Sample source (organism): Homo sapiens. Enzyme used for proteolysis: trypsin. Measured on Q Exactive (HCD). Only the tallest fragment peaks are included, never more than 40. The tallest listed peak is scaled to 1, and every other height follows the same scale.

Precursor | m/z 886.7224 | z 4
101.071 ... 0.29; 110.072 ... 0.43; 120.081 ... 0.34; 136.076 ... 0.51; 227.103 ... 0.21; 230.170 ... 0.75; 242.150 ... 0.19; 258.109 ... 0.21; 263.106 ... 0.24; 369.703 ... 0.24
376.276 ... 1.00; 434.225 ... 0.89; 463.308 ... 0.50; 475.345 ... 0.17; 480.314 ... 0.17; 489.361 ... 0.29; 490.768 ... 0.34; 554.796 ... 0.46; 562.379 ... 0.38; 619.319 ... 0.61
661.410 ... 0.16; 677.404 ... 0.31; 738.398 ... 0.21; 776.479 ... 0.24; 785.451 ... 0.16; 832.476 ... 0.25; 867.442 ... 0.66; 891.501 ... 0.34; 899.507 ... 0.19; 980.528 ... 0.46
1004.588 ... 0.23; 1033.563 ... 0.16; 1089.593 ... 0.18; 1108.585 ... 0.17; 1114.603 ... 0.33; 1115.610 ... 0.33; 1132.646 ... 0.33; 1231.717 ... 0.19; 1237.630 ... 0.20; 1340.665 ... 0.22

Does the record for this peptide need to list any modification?
Yes, the peptide is modified: a TMT 6/10/11-plex tag on the N-terminus and a TMT 6/10/11-plex tag on K26.

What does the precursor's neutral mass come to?
3542.860 Da, which is the difference m/z − 1.00728 multiplied by 4.

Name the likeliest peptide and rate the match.
1. (+229.16)-LHEEEIQELQAQIQEQHVQIDVDVSK(+229.16) (99%)

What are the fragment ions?
y1 at 376.276, y2 at 463.308, y3 at 562.379, y4 at 677.404, y5 at 776.479, y6 at 891.501, y7 at 1004.588, y8 at 1132.646, y9 at 1231.717, y16^2 at 1033.563, b2 at 480.314, b4 at 738.398, b4^2 at 369.703, b5 at 867.442, b5^2 at 434.225, b6 at 980.528, b6^2 at 490.768, b7 at 1108.585, b7^2 at 554.796, b8 at 1237.630, b8^2 at 619.319, y8-NH3 at 1115.610, int IQ at 242.150, int QE at 258.109, immonium Q at 101.071, immonium H at 110.072, whole tag at 230.170

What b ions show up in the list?
b2, b4, b5, b6, b7 and b8.

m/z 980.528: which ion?
m/z 980.528 is identified as b6, representing the first 6 residues (LHEEEI), charge 1+.

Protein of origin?
Vimentin (VIM, P08670), residues 237 to 262.

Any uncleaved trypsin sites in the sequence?
Missed cleavages: none.